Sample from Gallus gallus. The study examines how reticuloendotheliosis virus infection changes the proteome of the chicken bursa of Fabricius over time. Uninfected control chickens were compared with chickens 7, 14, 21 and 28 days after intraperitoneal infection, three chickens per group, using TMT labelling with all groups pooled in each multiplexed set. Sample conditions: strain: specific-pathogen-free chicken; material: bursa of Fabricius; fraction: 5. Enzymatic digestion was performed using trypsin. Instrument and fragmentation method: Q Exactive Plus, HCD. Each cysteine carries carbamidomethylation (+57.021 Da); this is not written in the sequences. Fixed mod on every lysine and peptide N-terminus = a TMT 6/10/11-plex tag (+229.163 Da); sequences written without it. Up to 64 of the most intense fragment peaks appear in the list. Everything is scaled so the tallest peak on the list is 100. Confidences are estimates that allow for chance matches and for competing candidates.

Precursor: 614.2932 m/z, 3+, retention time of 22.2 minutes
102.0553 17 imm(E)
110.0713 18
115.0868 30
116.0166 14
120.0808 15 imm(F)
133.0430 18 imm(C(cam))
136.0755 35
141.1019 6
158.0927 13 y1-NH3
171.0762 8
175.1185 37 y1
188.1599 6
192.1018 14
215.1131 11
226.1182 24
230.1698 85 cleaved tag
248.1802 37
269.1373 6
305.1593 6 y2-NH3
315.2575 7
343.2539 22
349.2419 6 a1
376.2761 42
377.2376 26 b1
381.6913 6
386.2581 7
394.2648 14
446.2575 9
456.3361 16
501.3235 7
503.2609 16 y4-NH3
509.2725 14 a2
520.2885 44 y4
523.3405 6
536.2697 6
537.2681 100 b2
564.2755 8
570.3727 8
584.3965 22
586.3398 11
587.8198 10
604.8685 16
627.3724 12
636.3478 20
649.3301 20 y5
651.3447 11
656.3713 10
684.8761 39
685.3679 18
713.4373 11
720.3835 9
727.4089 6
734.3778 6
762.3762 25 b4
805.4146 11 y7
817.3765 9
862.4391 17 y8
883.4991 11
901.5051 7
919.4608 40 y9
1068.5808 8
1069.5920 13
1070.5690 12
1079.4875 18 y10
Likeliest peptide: FCPQCGGGVEPTFR
Match confidence: 0.99
PTMs: only the fixed ones
Elemental formula: C77[13C]4H122N21[15N]O23S2
Theoretical neutral mass: 1839.8599 Da
Explained intensity: 46%
Backbone bonds with an ion: 9 of 13
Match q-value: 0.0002
From protein: VRK serine/threonine kinase 3 (VRK3, A0A8V0Z9B7)
Order taken from the database: P3-Q4, G8-V9, P11-F13